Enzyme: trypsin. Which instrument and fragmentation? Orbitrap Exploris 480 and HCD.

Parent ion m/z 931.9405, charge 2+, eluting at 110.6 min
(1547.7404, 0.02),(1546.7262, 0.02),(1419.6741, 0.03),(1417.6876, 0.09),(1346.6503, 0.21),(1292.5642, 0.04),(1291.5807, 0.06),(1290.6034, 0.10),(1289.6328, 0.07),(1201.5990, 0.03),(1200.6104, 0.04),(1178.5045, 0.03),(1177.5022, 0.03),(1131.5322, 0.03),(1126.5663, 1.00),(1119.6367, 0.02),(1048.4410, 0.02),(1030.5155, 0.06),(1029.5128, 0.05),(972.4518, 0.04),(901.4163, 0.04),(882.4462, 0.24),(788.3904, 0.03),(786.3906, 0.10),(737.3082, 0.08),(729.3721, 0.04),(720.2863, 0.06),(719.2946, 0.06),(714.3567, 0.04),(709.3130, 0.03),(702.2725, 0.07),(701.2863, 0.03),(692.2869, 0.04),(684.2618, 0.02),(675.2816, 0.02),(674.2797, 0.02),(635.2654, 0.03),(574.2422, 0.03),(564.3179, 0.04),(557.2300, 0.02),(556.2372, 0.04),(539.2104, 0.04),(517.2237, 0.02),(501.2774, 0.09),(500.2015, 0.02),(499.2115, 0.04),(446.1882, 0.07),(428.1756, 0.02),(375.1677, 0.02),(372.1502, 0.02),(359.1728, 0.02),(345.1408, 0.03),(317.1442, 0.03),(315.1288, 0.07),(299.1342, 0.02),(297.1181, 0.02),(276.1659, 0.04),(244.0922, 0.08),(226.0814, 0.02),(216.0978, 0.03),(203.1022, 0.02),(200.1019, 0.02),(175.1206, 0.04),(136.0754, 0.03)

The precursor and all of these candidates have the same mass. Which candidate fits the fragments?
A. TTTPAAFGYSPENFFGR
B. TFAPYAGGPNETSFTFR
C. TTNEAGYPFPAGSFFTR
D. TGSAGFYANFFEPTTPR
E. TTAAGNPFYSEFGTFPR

Answer: C (TTNEAGYPFPAGSFFTR). Looking at matched b and y ions, we get 2 for A, 1 for B, 16 for C, 4 for D and 2 for E.

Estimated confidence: 0.99
Interpreted peaks:
mz,ion
136.08,imm Y
175.12,y1
203.10,b2
216.10,int(TN)
226.08,int(NE-H2O)
244.09,int(NE)
276.17,y2
297.12,int(NEA-H2O)
299.13,b3-H2O
315.13,int(NEA)
317.14,b3
345.14,int(TNE)
372.15,int(NEAG)
428.18,b4-H2O
446.19,b4
499.21,b5-H2O
500.20,b5-NH3
517.22,b5
556.24,b6-H2O
574.24,b6
709.31,a7
714.36,y6
719.29,b7-H2O
720.29,b7-NH3
737.31,b7
882.45,y8
1029.51,y9
1030.52,y9 iso1
1126.57,y10
1289.63,y11
1346.65,y12
1417.69,y13
1546.73,y14
1547.74,y14 iso1
Further peaks fit a co-eluting peptide: NM(ox)ITGAAQMDGAILVC(cam)SAADGPMPQTR (3+), giving b3 375.17, y4 501.28, y6 729.37, y7 786.39, y8 901.42, y9 972.45, b12 1177.50